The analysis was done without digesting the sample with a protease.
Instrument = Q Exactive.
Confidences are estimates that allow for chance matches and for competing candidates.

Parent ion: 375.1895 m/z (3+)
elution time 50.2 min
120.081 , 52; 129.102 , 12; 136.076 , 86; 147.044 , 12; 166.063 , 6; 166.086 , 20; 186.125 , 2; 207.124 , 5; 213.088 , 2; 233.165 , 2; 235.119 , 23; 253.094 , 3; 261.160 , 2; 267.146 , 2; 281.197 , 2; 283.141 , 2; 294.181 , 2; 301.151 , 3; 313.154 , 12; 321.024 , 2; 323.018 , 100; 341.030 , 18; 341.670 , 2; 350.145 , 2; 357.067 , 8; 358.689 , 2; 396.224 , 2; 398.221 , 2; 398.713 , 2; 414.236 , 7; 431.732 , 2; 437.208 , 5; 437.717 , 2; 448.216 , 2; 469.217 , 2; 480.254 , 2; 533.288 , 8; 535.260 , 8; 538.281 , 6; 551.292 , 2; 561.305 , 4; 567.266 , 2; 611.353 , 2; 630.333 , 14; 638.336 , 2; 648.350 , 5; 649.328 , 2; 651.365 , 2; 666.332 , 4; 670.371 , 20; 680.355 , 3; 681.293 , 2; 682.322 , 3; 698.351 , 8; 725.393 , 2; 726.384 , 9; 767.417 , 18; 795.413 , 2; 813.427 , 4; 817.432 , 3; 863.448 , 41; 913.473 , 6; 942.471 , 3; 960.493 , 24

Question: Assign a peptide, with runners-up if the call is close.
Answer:
- YPHDGKIFF 0.90

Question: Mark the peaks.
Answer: Imm-F (120.081) | Imm-Y (136.076) | y1 (166.086) | GK internal (186.125) | PH-CO internal (207.124) | IF-CO internal (233.165) | PH internal (235.119) | HD internal (253.094) | IF internal (261.160) | DGK internal (301.151) | y2 (313.154) | PHD internal (350.145) | DGKI internal (414.236) | PHDGK internal (535.260) | y5 (611.353) | PHDGKI internal (648.350) | b6-NH3 (681.293) | y6 (726.384) | y7 (863.448) | y8 (960.493)

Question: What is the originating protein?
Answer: PR domain zinc finger protein 4 (PRDM4, Q9UKN5), residues 504 to 512.

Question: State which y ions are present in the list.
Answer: y1, y2, y5, y6, y7 and y8.

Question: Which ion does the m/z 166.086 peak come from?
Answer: m/z 166.086 is labelled y1, which refers to the last residue (F), charge 1+.